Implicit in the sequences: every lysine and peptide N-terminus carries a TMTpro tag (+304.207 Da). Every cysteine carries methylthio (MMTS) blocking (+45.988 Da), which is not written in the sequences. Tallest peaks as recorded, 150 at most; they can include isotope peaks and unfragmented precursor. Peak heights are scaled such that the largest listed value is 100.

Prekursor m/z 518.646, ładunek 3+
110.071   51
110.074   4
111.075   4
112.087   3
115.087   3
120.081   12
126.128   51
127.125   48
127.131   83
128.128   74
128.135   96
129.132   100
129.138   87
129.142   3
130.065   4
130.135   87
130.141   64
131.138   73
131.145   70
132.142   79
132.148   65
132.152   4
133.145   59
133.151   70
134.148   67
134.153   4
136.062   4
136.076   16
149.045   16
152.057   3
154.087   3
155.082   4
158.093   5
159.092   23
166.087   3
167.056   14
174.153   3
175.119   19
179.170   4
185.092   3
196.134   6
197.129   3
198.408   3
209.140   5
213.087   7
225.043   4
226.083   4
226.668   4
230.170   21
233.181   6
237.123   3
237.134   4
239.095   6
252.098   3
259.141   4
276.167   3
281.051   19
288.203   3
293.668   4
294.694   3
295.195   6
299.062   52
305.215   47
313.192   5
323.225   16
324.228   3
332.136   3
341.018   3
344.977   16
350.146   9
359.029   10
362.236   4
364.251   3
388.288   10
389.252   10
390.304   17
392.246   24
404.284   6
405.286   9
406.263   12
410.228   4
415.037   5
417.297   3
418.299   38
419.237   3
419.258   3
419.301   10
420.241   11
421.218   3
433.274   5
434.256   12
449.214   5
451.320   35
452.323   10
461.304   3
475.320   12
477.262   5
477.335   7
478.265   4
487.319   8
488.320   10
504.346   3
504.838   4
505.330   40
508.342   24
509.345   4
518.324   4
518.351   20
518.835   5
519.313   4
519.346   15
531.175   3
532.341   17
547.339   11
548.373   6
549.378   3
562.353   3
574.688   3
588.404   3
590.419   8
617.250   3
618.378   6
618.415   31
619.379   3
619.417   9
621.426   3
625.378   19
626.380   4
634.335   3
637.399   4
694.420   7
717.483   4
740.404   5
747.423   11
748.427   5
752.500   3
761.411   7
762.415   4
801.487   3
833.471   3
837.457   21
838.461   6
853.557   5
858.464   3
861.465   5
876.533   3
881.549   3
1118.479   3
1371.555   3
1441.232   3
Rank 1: SLLVPDHVITR [secure, 99%]
Modified residues: only the fixed ones; Elemental formula: C64[13C]7H121N17[15N]2O19; Intensity explained: 67%; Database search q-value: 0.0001; Protein's organism: Homo sapiens; Order not shown by the fragments: none
Matched peaks:
175.119,y1
276.167,y2
389.252,y3
488.320,y4
625.378,y5
313.192,y5++
740.404,y6
837.457,y7
419.237,y7++
392.246,b1
505.330,b2
618.415,b3
717.483,b4
158.093,y1-NH3
259.141,y2-NH3
410.228,y7-H2O++
487.319,b2-H2O
364.251,a1
477.335,a2
590.419,a3
350.146,internal-PDH
449.214,internal-VPDH
110.071,Imm-H
112.087,Imm-R-NH3
305.215,intact tag
126.128,reporter
127.125,reporter
127.131,reporter
128.128,reporter
128.135,reporter
129.132,reporter
129.138,reporter
129.142,reporter
130.135,reporter
130.141,reporter
131.138,reporter
131.145,reporter
132.142,reporter
132.148,reporter
132.152,reporter
133.145,reporter
133.151,reporter
134.148,reporter
134.153,reporter
111.075,Imm-H M+1
619.417,b3 M+1
626.380,y5 M+1
838.461,y7 M+1

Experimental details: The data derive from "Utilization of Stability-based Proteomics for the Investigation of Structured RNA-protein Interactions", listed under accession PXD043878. Species of origin: Homo sapiens. Sample details: strain: LNCaP; material: nuclear lysate. The peptides result from digestion with trypsin. The fragmentation method was HCD, and the measurements were made on Orbitrap Exploris 480.